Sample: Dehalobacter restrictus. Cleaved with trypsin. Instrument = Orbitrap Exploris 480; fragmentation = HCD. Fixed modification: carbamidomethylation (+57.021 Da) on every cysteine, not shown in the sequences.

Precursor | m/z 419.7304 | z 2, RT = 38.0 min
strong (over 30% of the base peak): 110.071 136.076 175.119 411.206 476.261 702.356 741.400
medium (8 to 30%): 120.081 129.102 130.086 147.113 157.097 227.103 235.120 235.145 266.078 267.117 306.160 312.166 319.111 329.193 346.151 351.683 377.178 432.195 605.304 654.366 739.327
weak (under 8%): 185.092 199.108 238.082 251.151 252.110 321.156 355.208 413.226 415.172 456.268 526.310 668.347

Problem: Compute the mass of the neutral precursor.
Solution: 837.446 Da, calculated as (m/z − 1.00728) × 2.

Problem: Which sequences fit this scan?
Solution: PSGAITHR
Est. probability: 0.98

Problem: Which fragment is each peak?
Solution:
  110.071 immonium H
  157.097 a2
  175.119 y1
  185.092 b2
  413.226 y3
  526.310 y4
  654.366 y6
  741.400 y7

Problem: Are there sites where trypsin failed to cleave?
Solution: Count: 0.

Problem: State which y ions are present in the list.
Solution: y1, y3, y4, y6 and y7.